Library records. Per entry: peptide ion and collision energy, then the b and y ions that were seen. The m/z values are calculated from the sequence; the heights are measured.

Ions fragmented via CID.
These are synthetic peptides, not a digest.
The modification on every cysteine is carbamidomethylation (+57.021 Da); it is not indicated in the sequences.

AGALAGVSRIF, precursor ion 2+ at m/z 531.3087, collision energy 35
    166.086:6 <y1>
    200.103:5 <b3>
    279.170:12 <y2>
    311.190:1 <y5^2+>
    313.187:11 <b4>
    339.700:1 <y6^2+>
    375.219:3 <y7^2+>
    384.224:25 <b5>
    392.227:55 <b9^2+>
    431.761:6 <y8^2+>
    435.271:39 <y3>
    441.246:10 <b6>
    448.769:67 <b10^2+>
    467.279:7 <y9^2+>
    495.790:25 <y10^2+>
    522.303:100 <y4>
    540.314:10 <b7>
    621.372:10 <y5>
    627.346:9 <b8>
    678.393:46 <y6>
    749.430:32 <y7>
    783.447:38 <b9>
    896.531:33 <b10>
    933.552:1 <y9>

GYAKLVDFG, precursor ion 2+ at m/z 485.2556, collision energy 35
    221.092:20 <b2>
    223.108:23 <y2>
    267.158:2 <b5^2+>
    292.129:11 <b3>
    338.135:51 <y3>
    339.695:7 <y6^2+>
    374.205:2 <b7^2+>
    420.224:8 <b4>
    437.203:8 <y4>
    447.740:76 <b8^2+>
    456.745:8 <y8^2+>
    533.308:10 <b5>
    550.287:6 <y5>
    632.377:100 <b6>
    678.382:15 <y6>
    747.404:58 <b7>
    749.419:51 <y7>
    894.472:3 <b8>

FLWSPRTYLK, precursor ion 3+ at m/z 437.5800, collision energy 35
    261.160:10 <b2>
    262.658:2 <y4^2+>
    525.790:100 <y8^2+>
    582.814:5 <b9^2+>

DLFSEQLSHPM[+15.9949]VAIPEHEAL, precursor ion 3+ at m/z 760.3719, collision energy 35
    229.118:3 <b2>
    332.182:1 <y3>
    348.172:1 <y6^2+>
    376.187:7 <b3>
    463.219:4 <b4>
    469.241:1 <y4>
    563.284:1 <y10^2+>
    592.261:4 <b5>
    598.283:2 <y5>
    611.810:16 <y11^2+>
    651.295:2 <b11^2+>
    680.340:42 <y12^2+>
    695.336:28 <y6>
    700.829:5 <b12^2+>
    720.320:4 <b6>
    723.856:25 <y13^2+>
    736.348:12 <b13^2+>
    780.398:19 <y14^2+>
    792.890:12 <b14^2+>
    808.420:5 <y7>
    833.404:10 <b7>
    844.427:31 <y15^2+>
    879.457:3 <y8>
    905.938:2 <b16^2+>
    908.949:31 <y16^2+>
    920.436:13 <b8>
    952.465:100 <y17^2+>
    974.467:3 <b17^2+>
    978.525:13 <y9>
    1025.999:65 <y18^2+>
    1057.495:9 <b9>
    1074.507:9 <b19^2+>

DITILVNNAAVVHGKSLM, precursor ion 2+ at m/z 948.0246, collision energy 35
    330.166:7 <b3>
    350.174:1 <y3>
    443.250:16 <b4>
    471.265:9 <y9^2+>
    478.269:17 <y4>
    535.291:26 <y5>
    556.334:26 <b5>
    620.827:13 <y12^2+>
    655.403:13 <b6>
    670.361:15 <y13^2+>
    672.350:61 <y6>
    680.883:9 <b13^2+>
    709.394:11 <b14^2+>
    726.903:13 <y14^2+>
    769.445:10 <b7>
    771.418:55 <y7>
    773.441:9 <b15^2+>
    783.445:100 <y15^2+>
    816.957:45 <b16^2+>
    833.969:49 <y16^2+>
    870.487:23 <y8>
    873.499:84 <b17^2+>
    883.488:46 <b8>
    890.511:98 <y17^2+>
    941.524:2 <y9>
    954.525:9 <b9>
    1012.561:21 <y10>
    1025.563:16 <b10>
    1124.631:17 <b11>
    1126.604:28 <y11>
    1223.699:18 <b12>
    1240.647:66 <y12>
    1339.715:45 <y13>
    1360.758:32 <b13>
    1417.780:5 <b14>
    1452.799:27 <y14>
    1545.875:4 <b15>
    1565.883:4 <y15>
    1632.907:1 <b16>
    1666.931:1 <y16>

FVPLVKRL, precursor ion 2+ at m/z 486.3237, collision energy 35
    247.144:4 <b2>
    288.203:1 <y2>
    363.255:100 <y6^2+>
    412.789:1 <y7^2+>
    416.298:2 <y3>
    420.776:4 <b7^2+>
    515.366:5 <y4>
    628.450:1 <y5>
    725.503:19 <y6>

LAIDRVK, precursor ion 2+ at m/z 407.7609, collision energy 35
    147.113:5 <y1>
    185.128:33 <b2>
    246.181:2 <y2>
    298.213:3 <b3>
    315.700:63 <y5^2+>
    351.219:51 <y6^2+>
    402.282:23 <y3>
    413.239:3 <b4>
    517.309:39 <y4>
    569.341:4 <b5>
    630.393:100 <y5>
    668.409:16 <b6>
    701.430:22 <y6>

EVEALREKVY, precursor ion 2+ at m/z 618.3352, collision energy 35
    182.081:5 <y1>
    229.118:2 <b2>
    281.150:6 <y2>
    358.161:2 <b3>
    404.240:2 <y6^2+>
    409.245:3 <y3>
    414.217:6 <b7^2+>
    429.198:2 <b4>
    439.758:1 <y7^2+>
    478.264:6 <b8^2+>
    504.280:15 <y8^2+>
    527.798:100 <b9^2+>
    538.287:4 <y4>
    542.282:2 <b5>
    553.814:5 <y9^2+>
    694.388:8 <y5>
    698.383:6 <b6>
    807.472:6 <y6>
    827.426:8 <b7>
    878.509:6 <y7>
    955.521:19 <b8>
    1007.552:7 <y8>
    1054.589:8 <b9>

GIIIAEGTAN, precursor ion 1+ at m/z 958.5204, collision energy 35
    468.318:4 <b5>
    491.210:15 <y5>
    562.247:15 <y6>
    597.361:19 <b6>
    654.382:9 <b7>
    675.331:11 <y7>
    755.430:36 <b8>
    788.415:6 <y8>
    826.467:100 <b9>

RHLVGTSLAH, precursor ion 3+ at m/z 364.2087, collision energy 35
    147.587:2 <b2^2+>
    156.077:28 <y1>
    204.129:29 <b3^2+>
    214.119:2 <y4^2+>
    227.114:7 <y2>
    253.664:87 <b4^2+>
    264.642:6 <y5^2+>
    282.174:13 <b5^2+>
    293.153:2 <y6^2+>
    294.167:39 <b2>
    332.698:14 <b6^2+>
    340.198:8 <y3>
    342.687:7 <y7^2+>
    376.214:7 <b7^2+>
    399.229:3 <y8^2+>
    407.251:89 <b3>
    427.230:23 <y4>
    432.756:7 <b8^2+>
    468.275:20 <b9^2+>
    506.320:17 <b4>
    528.278:13 <y5>
    563.341:7 <b5>
    585.299:100 <y6>
    664.389:1 <b6>
    684.367:7 <y7>
    751.421:2 <b7>

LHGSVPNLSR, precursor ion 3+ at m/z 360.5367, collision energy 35
    188.121:1 <y3^2+>
    247.640:3 <b5^2+>
    262.151:15 <y2>
    293.669:100 <y5^2+>
    296.166:11 <b6^2+>
    343.203:3 <y6^2+>
    353.188:14 <b7^2+>
    375.235:14 <y3>
    395.204:2 <b4>
    409.730:19 <b8^2+>
    489.278:10 <y4>
    494.272:57 <b5>
    586.331:3 <y5>
    705.368:5 <b7>

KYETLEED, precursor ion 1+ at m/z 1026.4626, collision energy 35
    421.208:11 <b3>
    505.214:5 <y4>
    522.256:10 <b4>
    606.262:6 <y5>
    635.340:37 <b5>
    735.304:6 <y6>
    764.383:72 <b6>
    893.425:100 <b7>
    898.368:11 <y7>

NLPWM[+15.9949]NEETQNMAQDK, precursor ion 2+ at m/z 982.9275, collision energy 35
    461.235:2 <y4>
    592.276:2 <y5>
    706.319:3 <y6>
    834.377:3 <y7>
    869.364:100 <y14^2+>
    901.387:1 <b7>
    925.906:2 <y15^2+>
    935.425:4 <y8>
    1064.468:3 <y9>
    1259.536:1 <b10>
    1307.553:3 <y11>
    1454.589:2 <y12>
    1737.721:1 <y14>

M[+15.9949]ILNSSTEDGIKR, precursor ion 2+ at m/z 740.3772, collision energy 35
    261.127:20 <b2>
    303.214:6 <y2>
    359.198:4 <y6^2+>
    374.211:46 <b3>
    416.298:4 <y3>
    453.238:2 <y8^2+>
    473.319:93 <y4>
    488.254:17 <b4>
    496.754:6 <y9^2+>
    553.775:11 <y10^2+>
    575.286:15 <b5>
    588.346:35 <y5>
    610.318:85 <y11^2+>
    653.321:2 <b12^2+>
    662.318:6 <b6>
    666.859:13 <y12^2+>
    717.389:24 <y6>
    818.437:30 <y7>
    892.408:4 <b8>
    905.469:50 <y8>
    992.501:69 <y9>
    1007.435:39 <b9>
    1064.456:6 <b10>
    1106.544:100 <y10>
    1177.541:7 <b11>
    1219.628:48 <y11>
    1305.635:7 <b12>
    1332.712:7 <y12>